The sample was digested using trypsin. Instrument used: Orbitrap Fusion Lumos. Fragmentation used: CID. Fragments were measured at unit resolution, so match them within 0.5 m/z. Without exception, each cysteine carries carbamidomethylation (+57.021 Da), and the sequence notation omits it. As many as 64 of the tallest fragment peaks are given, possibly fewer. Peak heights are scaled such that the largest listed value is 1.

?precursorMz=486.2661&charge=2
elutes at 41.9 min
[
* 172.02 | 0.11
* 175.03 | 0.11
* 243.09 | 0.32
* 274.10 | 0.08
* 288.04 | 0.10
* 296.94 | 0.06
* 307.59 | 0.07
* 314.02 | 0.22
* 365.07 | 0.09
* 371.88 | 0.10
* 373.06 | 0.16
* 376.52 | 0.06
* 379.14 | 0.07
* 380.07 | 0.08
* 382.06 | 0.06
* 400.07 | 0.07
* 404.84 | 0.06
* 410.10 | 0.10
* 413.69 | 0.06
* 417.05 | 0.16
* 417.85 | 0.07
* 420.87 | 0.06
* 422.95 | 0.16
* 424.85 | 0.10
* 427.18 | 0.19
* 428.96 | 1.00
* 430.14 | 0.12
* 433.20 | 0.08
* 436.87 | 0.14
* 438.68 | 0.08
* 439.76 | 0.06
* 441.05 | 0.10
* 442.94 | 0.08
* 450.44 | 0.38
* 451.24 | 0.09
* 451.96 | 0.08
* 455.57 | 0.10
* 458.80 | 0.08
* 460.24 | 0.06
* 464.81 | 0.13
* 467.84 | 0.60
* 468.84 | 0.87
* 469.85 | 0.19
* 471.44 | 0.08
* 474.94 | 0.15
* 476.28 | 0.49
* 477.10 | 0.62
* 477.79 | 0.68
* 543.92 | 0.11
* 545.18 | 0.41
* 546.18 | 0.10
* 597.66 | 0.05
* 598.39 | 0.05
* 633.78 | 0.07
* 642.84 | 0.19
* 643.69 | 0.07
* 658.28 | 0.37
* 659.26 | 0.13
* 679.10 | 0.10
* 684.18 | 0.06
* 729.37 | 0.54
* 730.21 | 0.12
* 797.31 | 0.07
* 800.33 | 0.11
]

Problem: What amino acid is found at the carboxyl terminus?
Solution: Arginine, i.e. R.

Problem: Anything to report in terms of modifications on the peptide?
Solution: The answer is no.

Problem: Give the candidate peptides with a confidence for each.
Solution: NGAALQEIR [confident, 99%]

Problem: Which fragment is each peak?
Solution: [(172.02, "b2"), (175.03, "y1"), (243.09, "b3"), (288.04, "y2"), (314.02, "b4"), (400.07, "y3-NH3"), (410.10, "b5-NH3"), (417.05, "y3"), (427.18, "b5"), (477.10, "p-H2O++"), (545.18, "y4"), (546.18, "y4 iso1"), (658.28, "y5"), (659.26, "y5 iso1"), (684.18, "b7"), (729.37, "y6"), (730.21, "y6 iso1"), (797.31, "b8"), (800.33, "y7")]

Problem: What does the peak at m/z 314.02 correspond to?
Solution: Ion b4 is the peak at m/z 314.02: the first 4 residues (NGAA), charge 1+.